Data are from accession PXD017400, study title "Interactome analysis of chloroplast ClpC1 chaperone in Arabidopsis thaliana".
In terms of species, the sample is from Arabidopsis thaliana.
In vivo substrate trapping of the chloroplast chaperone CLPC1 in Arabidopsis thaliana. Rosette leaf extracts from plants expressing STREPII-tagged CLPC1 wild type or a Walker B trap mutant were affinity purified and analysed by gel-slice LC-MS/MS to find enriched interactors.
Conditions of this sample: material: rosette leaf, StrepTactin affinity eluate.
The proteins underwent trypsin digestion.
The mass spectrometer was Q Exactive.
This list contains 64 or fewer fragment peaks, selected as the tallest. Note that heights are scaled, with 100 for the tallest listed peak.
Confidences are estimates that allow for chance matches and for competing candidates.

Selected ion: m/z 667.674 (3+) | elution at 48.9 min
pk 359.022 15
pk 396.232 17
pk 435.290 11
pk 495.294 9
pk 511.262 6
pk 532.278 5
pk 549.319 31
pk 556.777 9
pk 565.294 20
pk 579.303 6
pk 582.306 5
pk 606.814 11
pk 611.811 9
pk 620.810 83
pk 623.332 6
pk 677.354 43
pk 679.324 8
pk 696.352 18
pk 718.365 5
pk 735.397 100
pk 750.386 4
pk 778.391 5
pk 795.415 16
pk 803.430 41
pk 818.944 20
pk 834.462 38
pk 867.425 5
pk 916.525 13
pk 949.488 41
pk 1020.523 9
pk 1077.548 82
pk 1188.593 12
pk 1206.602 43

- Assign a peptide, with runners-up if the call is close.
  WNPLANVEGADVWNFLR
P(correct): 0.99

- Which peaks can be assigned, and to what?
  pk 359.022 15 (unknown)
pk 396.232 17 (unknown)
pk 435.290 11 (unknown)
pk 495.294 9 (int PLANV)
pk 511.262 6 (b4)
pk 532.278 5 (y4-NH3)
pk 549.319 31 (y4)
pk 556.777 9 (unknown)
pk 565.294 20 (unknown)
pk 579.303 6 (unknown)
pk 582.306 5 (b5)
pk 606.814 11 (unknown)
pk 611.811 9 (unknown)
pk 620.810 83 (unknown)
pk 623.332 6 (unknown)
pk 677.354 43 (unknown)
pk 679.324 8 (b6-NH3)
pk 696.352 18 (b6)
pk 718.365 5 (y5-NH3)
pk 735.397 100 (y5)
pk 750.386 4 (unknown)
pk 778.391 5 (b7-NH3)
pk 795.415 16 (b7)
pk 803.430 41 (unknown)
pk 818.944 20 (unknown)
pk 834.462 38 (y6)
pk 867.425 5 (unknown)
pk 916.525 13 (unknown)
pk 949.488 41 (y7)
pk 1020.523 9 (y8)
pk 1077.548 82 (y9)
pk 1188.593 12 (y10-H2O)
pk 1206.602 43 (y10)

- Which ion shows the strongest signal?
  mz=735.397; ion=y5; description=the last 5 residues (WNFLR), charge 1+

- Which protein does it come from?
  5'-adenylylsulfate reductase 2, chloroplastic (APR2, P92981), residues 251 to 267; number of other genes with the same peptide: 4.

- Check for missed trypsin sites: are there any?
  Missed sites: 0.

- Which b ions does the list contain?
  b4, b5, b6 and b7.